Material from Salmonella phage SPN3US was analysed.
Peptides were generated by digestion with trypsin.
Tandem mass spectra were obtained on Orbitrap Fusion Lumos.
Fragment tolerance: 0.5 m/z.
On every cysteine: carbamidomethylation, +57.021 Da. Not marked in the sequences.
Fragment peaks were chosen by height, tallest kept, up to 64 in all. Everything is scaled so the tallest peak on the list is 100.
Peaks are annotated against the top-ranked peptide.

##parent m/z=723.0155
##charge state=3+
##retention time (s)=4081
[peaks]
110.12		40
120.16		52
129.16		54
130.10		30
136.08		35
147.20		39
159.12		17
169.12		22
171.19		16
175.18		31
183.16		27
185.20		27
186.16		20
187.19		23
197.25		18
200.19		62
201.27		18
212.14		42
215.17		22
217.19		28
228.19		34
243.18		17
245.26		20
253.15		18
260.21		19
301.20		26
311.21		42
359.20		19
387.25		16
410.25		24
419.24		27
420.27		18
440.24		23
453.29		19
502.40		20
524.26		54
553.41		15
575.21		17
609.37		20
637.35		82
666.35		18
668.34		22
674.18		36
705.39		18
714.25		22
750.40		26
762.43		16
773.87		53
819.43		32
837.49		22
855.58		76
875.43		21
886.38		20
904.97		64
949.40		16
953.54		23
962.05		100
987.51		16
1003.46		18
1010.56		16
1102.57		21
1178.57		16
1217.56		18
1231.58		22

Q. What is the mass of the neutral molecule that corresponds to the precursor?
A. 2166.025 Da, where the mass equals 3 times (m/z − 1.00728).

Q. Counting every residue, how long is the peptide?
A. 19 residues.

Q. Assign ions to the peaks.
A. y1 147.20, y2 260.21, y4 502.40, y7 886.38, y8 987.51, y9 1102.57, y10 1231.58, b2 253.15, b4 453.29, b5 524.26, b6 637.35, b7 750.40, b8 837.49, b8++ 419.24, y1-H2O 129.16, y2-NH3 243.18, b8-H2O 819.43, a6 609.37, imm(H) 110.12

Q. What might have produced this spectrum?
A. HDEAAILSVEDTCSHLELK
Match confidence: firm, 99%

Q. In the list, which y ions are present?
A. y1, y2, y4, y7, y8, y9 and y10.

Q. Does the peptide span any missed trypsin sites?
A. No site was missed.

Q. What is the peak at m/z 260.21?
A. The m/z 260.21 peak is y2, meaning the last 2 residues (LK), charge 1+.

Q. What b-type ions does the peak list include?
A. b2, b4, b5, b6, b7 and b8.